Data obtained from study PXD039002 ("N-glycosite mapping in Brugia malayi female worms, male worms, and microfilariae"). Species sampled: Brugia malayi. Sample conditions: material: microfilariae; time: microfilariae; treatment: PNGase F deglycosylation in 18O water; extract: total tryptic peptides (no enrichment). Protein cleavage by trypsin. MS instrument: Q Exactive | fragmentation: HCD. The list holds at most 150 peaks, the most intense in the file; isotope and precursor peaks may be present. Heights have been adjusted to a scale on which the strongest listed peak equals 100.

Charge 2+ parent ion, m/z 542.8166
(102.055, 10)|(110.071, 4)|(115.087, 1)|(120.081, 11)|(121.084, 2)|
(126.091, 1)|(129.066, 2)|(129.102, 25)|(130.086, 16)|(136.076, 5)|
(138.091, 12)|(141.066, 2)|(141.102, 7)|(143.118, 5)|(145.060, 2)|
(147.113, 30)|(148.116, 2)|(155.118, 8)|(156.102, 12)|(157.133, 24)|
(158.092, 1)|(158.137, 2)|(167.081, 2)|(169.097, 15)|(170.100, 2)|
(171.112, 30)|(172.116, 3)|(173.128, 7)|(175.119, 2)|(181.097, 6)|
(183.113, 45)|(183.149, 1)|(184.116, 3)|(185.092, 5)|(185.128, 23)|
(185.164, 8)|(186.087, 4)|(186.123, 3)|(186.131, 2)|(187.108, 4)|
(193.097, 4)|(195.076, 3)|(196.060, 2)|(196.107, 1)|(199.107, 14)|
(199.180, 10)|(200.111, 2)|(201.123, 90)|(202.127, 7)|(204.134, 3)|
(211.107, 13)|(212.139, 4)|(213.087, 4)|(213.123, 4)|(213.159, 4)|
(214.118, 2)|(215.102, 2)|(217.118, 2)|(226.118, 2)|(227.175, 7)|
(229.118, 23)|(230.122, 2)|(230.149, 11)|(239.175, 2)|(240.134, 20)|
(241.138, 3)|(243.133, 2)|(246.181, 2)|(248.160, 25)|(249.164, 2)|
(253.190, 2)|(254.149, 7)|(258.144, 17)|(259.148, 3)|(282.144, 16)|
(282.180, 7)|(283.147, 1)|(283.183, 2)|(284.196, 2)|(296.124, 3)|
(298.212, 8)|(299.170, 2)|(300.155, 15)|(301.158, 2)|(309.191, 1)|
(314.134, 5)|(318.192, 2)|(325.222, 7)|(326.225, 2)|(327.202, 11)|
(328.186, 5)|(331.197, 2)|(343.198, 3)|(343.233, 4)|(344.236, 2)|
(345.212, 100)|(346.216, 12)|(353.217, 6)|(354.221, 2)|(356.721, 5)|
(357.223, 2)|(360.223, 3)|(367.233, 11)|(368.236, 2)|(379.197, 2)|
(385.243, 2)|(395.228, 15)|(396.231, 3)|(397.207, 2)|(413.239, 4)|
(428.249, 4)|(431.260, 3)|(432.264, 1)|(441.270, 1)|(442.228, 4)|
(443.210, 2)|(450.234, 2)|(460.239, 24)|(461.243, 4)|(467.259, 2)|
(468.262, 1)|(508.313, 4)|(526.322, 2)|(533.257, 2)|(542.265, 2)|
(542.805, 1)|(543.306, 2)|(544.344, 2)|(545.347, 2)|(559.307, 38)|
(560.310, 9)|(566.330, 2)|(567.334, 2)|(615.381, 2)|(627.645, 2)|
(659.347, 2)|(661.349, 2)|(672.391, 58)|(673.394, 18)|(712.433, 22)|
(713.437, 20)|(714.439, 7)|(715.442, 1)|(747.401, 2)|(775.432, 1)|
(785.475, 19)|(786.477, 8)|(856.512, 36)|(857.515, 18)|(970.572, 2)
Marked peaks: 102.055 (a1), 129.102 (y1-H2O), 130.086 (y1-NH3), 143.118 (VA-CO internal), 147.113 (y1), 148.116 (y1 iso1), 157.133 (AL-CO internal), 158.137 (AL-CO internal iso1), 171.112 (VA internal), 172.116 (VA internal iso1), 181.097 (PT-H2O internal), 185.092 (DP-CO internal), 185.128 (AL internal), 185.164 (LV-CO internal), 187.108 (VD-CO internal), 199.107 (PT internal), 199.180 (LL-CO internal), 200.111 (PT internal iso1), 201.123 (a2), 202.127 (a2 iso1), 211.107 (b2-H2O), 213.087 (DP internal), 213.159 (LV internal), 215.102 (VD internal), 227.175 (LL internal), 229.118 (b2), 230.122 (b2 iso1), 230.149 (y2-H2O), 248.160 (y2), 249.164 (y2 iso1), 282.144 (b3-H2O), 283.147 (b3-H2O iso1), 284.196 (VAL internal), 296.124 (DPT-H2O internal), 298.212 (ALL internal), 300.155 (b3), 301.158 (b3 iso1), 314.134 (DPT internal), 327.202 (y3-H2O), 328.186 (y3-NH3), 345.212 (y3), 346.216 (y3 iso1), 385.243 (a4), 395.228 (b4-H2O), 396.231 (b4-H2O iso1), 413.239 (b4), 441.270 (LLVD internal), 442.228 (y4-H2O), 443.210 (y4-NH3), 460.239 (y4), 461.243 (y4 iso1), 508.313 (b5-H2O), 526.322 (b5), 559.307 (y5), 560.310 (y5 iso1), 672.391 (y6), 673.394 (y6 iso1), 785.475 (y7), 786.477 (y7 iso1), 856.512 (y8), 857.515 (y8 iso1)
Top candidate: EVALLVDPTK (99%)
Modifications: none | Theoretical neutral mass: 1083.6176 Da | Matched intensity: 68% | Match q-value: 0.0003 | Protein: Aminopeptidase (bma-pam-1, A0A0H5S2I9) | Measured neutral mass: 1083.619 Da